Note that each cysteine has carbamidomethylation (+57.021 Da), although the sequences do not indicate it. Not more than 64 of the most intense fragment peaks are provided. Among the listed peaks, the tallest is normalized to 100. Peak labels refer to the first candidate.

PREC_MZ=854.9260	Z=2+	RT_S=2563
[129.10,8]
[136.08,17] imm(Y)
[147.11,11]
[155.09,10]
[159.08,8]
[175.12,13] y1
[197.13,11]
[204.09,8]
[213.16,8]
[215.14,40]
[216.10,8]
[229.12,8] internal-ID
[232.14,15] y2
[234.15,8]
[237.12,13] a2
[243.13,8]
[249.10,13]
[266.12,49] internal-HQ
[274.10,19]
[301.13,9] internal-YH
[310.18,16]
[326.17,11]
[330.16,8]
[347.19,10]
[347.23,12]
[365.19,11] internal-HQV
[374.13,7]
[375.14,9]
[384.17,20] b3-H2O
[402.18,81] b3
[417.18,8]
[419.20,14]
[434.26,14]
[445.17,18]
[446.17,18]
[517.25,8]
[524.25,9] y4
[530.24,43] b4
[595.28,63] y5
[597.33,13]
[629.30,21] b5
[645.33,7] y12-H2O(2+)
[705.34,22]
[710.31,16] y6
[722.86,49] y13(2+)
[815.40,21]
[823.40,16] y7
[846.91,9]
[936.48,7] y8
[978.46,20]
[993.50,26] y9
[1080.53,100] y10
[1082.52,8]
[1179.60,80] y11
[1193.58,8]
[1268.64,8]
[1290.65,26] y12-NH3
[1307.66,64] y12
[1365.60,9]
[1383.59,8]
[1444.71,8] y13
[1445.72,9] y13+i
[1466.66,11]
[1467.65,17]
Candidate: TYHQVSGLIDAYEGR, 0.90
Mods: none; Error: +9.2 ppm; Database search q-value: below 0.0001

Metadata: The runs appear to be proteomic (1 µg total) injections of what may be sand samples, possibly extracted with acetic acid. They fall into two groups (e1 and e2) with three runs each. Protease used: trypsin. Note that fragmentation was by HCD.